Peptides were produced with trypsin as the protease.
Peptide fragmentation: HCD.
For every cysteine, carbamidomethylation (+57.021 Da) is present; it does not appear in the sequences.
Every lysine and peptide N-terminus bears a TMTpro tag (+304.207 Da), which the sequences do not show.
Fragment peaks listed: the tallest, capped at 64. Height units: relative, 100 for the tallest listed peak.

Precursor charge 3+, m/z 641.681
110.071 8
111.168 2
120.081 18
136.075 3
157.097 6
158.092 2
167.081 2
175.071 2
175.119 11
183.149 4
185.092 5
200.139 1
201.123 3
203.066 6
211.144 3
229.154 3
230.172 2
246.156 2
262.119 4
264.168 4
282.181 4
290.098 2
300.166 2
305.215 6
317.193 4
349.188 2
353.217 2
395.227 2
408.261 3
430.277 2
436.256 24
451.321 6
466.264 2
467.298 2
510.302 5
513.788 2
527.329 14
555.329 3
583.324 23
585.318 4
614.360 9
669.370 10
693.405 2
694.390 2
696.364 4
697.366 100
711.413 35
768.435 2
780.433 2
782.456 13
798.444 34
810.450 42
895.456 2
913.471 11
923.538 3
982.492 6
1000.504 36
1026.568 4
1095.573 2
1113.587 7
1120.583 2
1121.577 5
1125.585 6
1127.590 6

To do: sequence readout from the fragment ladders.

Precursor record: m/z 641.681 | charge 3+ | neutral mass 1922.021 Da.

Beginning at water plus a proton (19.018), read the y ions from the C-terminus:
y1 175.119: +156.101 = R
y2 246.156: +71.037 = A
y3 317.193: +71.037 = A
y4 430.277: +113.084 = L/I
y5 527.329: +97.052 = P
y6 614.360: +87.031 = S
y7 711.413: +97.053 = P
y8 798.444: +87.031 = S
y9 913.471: +115.027 = D
y10 1000.504: +87.033 = S
y11 1113.587: +113.083 = L/I
MH+ exceeds the last y ion by 809.44, corresponding to a gap, not read here

b ladder from the N-terminus, baseline proton = 1.007:
b1 436.256: +435.249 = M with the terminal +304.21
b2 583.324: +147.068 = F
b3 697.366: +114.042 = N
b4 810.450: +113.084 = L/I
b5 923.538: +113.088 = L/I
b7 1125.585: +202.047 = perhaps D + S (order unknown)

With a calculated mass of 1922.026 Da, MFNIISDSPSPIAAR is the matched peptide. These steps cannot tell L from I.

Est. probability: 99%
Assigned peaks:
175.12: y1
246.16: y2
317.19: y3
430.28: y4
527.33: y5
264.17: y5^2
614.36: y6
711.41: y7
798.44: y8
913.47: y9
1000.50: y10
1113.59: y11
436.26: b1
583.32: b2
697.37: b3
810.45: b4
923.54: b5
1125.59: b7
158.09: y1-NH3
300.17: y3-NH3
510.30: y5-NH3
693.41: y7-H2O
694.39: y7-NH3
780.43: y8-H2O
895.46: y9-H2O
982.49: y10-H2O
1095.57: y11-H2O
408.26: a1
555.33: a2
669.37: a3
782.46: a4
157.10: internal-SP-CO
167.08: internal-SP-H2O
175.07: internal-SD-CO
183.15: internal-PI-CO
185.09: internal-SP
201.12: internal-IS
203.07: internal-SD
211.14: internal-PI
262.12: internal-FN
282.18: internal-PIA
290.10: internal-SDS
353.22: internal-PIAA
395.23: internal-PSPI
466.26: internal-PSPIA
120.08: imm(F)
305.22: whole tag